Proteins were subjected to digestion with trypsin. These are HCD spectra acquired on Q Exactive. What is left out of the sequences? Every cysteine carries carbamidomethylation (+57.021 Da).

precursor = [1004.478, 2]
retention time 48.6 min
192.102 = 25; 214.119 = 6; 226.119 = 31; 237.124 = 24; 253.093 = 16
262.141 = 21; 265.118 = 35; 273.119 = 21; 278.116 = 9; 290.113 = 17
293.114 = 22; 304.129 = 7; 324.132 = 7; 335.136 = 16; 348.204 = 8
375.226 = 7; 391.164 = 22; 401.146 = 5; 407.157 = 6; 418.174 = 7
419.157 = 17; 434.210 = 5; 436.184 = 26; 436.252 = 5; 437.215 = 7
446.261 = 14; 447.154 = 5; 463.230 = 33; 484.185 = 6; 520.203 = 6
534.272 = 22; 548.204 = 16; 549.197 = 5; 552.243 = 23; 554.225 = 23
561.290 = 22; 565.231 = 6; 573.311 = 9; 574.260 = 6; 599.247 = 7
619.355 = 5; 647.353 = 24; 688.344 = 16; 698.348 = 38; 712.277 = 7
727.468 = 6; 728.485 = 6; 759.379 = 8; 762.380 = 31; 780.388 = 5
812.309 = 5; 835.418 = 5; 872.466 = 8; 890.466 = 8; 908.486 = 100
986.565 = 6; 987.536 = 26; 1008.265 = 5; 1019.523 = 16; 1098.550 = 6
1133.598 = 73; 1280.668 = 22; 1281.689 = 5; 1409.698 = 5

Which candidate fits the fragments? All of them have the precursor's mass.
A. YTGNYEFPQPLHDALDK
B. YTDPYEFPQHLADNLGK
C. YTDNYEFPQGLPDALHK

It is A, YTGNYEFPQPLHDALDK. Looking at matched b and y ions, we get 12 for A, 1 for B and 1 for C.

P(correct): 99%
Fragment matches:
y2	262.141
y3	375.226
y4	446.261
y5	561.290
y6	698.348
y8	908.486
y10	1133.598
y11	1280.668
y12	1409.698
b2	265.118
b4	436.184
b5	599.247
y9-NH3	1019.523
b3-H2O	304.129
b4-H2O	418.174
b4-NH3	419.157
a2	237.124
PQ internal	226.119
HD internal	253.093
TGN internal	273.119
NY internal	278.116
YE internal	293.114
HDA internal	324.132
GNY internal	335.136
PLH internal	348.204
NYE internal	407.157
LHDA internal	437.215
PLHD internal	463.230
PLHDA internal	534.272
NYEF internal	554.225
PQPLH internal	573.311
PLHDAL internal	647.353
PQPLHD internal	688.344